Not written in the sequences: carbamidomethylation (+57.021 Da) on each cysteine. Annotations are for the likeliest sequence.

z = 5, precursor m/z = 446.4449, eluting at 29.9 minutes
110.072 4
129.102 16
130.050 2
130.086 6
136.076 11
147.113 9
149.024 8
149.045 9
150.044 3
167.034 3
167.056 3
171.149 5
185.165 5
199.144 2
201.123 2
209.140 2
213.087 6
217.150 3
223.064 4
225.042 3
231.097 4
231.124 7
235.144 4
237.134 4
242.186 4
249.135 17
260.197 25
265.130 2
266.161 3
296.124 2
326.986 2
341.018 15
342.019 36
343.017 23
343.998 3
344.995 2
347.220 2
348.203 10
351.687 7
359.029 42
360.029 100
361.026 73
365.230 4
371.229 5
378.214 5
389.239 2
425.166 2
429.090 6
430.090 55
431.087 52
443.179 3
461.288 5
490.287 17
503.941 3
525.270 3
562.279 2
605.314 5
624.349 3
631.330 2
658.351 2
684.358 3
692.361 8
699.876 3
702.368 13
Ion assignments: 147.113 (y1); 260.197 (y2); 389.239 (y3); 490.287 (y4); 605.314 (y5); 702.368 (y6); 351.687 (y6++); 266.161 (b2); 365.230 (b3); 129.102 (y1-H2O); 130.086 (y1-NH3); 242.186 (y2-H2O); 371.229 (y3-H2O); 237.134 (y4-NH3++); 684.358 (y6-H2O); 525.270 (y9-NH3++); 249.135 (b2-NH3); 347.220 (b3-H2O); 348.203 (b3-NH3); 461.288 (b4-NH3); 624.349 (b5-NH3); 443.179 (internal PDTE); 110.072 (Imm-H); 136.076 (Imm-Y)
First choice: KHVLYVEHRHLNPDTELK
Reliability: 0.90
Chemical formula: C100H158N30O28 | Precursor error: +0.9 ppm | Precursor neutral mass: 2227.188 Da | Order taken from the database: K1-H2, L4-N12

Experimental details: In terms of species, the sample is from Homo sapiens. Enzyme: trypsin. Fragmented by HCD.